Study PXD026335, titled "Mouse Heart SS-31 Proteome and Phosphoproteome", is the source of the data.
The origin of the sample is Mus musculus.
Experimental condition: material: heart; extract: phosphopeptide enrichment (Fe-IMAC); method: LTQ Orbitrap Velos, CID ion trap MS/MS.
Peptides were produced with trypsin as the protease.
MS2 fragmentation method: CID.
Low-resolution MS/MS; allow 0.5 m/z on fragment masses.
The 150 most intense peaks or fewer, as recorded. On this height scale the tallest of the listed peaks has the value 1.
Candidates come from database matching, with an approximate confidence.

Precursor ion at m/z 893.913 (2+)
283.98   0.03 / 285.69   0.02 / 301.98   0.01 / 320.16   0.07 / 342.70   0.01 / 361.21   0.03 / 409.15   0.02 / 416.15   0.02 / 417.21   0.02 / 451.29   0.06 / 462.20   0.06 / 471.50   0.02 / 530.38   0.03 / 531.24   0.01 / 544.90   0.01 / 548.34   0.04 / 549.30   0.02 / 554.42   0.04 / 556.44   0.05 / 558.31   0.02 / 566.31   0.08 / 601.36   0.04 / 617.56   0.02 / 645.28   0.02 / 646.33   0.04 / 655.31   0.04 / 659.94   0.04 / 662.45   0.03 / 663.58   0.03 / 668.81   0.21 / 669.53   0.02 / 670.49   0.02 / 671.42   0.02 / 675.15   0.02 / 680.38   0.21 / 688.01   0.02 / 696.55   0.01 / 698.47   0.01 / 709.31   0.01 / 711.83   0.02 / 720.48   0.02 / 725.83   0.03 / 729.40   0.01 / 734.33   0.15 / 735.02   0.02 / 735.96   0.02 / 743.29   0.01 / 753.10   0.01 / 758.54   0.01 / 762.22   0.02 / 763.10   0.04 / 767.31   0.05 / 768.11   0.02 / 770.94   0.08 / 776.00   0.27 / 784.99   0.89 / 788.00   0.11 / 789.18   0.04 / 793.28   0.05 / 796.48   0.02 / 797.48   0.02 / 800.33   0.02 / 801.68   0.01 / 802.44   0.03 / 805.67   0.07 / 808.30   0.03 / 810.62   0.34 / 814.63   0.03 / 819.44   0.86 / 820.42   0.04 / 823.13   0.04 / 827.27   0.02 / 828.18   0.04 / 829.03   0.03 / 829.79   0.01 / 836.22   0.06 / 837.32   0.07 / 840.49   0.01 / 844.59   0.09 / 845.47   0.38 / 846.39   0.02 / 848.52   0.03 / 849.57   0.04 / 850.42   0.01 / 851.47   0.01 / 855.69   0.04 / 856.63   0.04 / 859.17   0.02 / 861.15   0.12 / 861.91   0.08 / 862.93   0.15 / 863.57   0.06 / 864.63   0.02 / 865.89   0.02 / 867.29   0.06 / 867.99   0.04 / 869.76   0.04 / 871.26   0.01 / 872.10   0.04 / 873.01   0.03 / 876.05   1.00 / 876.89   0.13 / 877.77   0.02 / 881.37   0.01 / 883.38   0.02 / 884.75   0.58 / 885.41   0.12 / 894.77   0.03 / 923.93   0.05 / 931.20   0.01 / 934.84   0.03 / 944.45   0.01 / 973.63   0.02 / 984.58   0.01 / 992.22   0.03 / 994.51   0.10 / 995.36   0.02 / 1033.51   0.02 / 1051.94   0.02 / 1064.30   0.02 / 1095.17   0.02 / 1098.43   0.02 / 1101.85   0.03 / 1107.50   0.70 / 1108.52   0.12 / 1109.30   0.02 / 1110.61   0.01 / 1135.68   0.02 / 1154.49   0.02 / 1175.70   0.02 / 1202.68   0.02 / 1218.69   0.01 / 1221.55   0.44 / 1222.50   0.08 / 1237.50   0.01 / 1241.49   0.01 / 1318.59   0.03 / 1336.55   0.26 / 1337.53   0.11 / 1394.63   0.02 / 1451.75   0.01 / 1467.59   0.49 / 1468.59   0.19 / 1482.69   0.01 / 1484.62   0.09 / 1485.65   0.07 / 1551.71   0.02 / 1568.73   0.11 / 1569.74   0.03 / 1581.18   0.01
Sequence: [Formyl]-AISEELDHALNDMTSI
Posterior probability: 85%
PTMs: formylation on the N-terminus | Calculated mass: 1785.8091 Da | Matched intensity: 54% | Bond coverage: 8 of 15 | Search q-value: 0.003 | Protein's organism: Mus musculus
Labelled peaks: 320.16 y3+, 451.29 y4+, 566.31 y5+, 680.38 y6+, 793.28 y7+, 788.00 y14++, 844.59 y15++, 994.51 b9+, 1107.50 b10+, 1221.55 b11+, 1336.55 b12+, 668.81 b12++, 1467.59 b13+, 734.33 b13++, 1568.73 b14+, 784.99 b14++, 1098.43 y10-H2O+, 1318.59 b12-H2O+, 776.00 b14-H2O++, 819.44 b15-H2O++, 884.75 precursor-H2O++, 995.36 b9+ isotope, 1108.52 b10+ isotope, 1222.50 b11+ isotope, 1337.53 b12+ isotope, 1468.59 b13+ isotope, 1569.74 b14+ isotope